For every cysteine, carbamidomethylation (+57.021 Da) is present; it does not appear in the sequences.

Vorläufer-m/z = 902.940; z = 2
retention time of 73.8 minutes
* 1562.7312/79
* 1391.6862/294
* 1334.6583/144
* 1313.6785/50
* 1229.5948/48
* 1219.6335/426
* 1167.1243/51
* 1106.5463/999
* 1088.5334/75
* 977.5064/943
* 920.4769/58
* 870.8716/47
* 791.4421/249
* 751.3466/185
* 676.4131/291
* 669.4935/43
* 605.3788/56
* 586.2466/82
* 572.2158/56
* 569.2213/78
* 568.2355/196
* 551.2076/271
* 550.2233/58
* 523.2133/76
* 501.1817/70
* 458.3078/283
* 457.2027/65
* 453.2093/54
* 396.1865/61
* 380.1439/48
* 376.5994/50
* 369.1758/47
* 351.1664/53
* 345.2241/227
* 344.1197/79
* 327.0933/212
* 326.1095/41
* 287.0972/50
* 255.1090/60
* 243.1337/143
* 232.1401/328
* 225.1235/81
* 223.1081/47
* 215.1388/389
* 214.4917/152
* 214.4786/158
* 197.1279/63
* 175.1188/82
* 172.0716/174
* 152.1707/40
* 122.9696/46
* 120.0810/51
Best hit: ELGNGDIEGEDAFLLGR
Match probability: 99%
Could also be: n/a
Mods: none
Calculated monoisotopic mass: 1803.8639 Da
Cleavages seen: 14 of 16
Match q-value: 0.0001
From protein: Leucine zipper protein 1 (Luzp1, Q8R4U7)
Residues the ladder does not order: E1-L2, G3-N4
Annotation:
y1 175.1188
y2 232.1401
y3 345.2241
y4 458.3078
y5 605.3788
y6 676.4131
y7 791.4421
y8 920.4769
y9 977.5064
y10 1106.5463
y11 1219.6335
y12 1334.6583
y13 1391.6862
y15 1562.7312
b2 243.1337
b6 586.2466
y10-18 1088.5334
b2-18 225.1235
b4-18 396.1865
b5-18 453.2093
b6-18 568.2355
b6-17 569.2213
a2 215.1388
GN internal 172.0716
NGD internal 287.0972
GNGD internal 344.1197
imm F 120.0810

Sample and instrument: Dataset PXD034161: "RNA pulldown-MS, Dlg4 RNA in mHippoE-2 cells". The material is from Mus musculus. The sample: strain: mHippoE-2; material: hippocampal cell line lysate; extract: RNA pulldown, streptavidin-agarose, biotin elution. The proteins underwent trypsin digestion. Run on Q Exactive HF.